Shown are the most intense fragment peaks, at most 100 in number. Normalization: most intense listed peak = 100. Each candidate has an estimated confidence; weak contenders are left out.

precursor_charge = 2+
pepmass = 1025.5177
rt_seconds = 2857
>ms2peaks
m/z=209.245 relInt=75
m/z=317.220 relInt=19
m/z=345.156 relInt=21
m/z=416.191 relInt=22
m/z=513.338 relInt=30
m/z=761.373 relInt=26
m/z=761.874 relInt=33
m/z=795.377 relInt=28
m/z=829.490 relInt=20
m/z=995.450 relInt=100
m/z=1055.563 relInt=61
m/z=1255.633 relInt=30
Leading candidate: SAWALHEAEPETTNPVAVK
How sure: 0.90
Alternatives: none
Mods: none; Monoisotopic mass: 2049.0167 Da; Mass error: +2.0 ppm; Bond coverage: 8 of 18; Order not fixed by the main ion series: S1-W3, H6-E7, A8-E9, P10-E11, T12-N14, P15-V16, A17-K19
Ion assignments: 317.220 -> y3 | 345.156 -> b3 | 416.191 -> b4 | 513.338 -> y5 | 761.373 -> y14²⁺ | 761.874 -> y14²⁺ iso1 | 795.377 -> b7 | 829.490 -> y8 | 995.450 -> b9 | 1055.563 -> y10 | 1255.633 -> y12

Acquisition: The sample comes from Amycolatopsis mediterranei S699. Recorded for this sample: material: cells. Cleaved with trypsin. Note that the instrument was Q Exactive.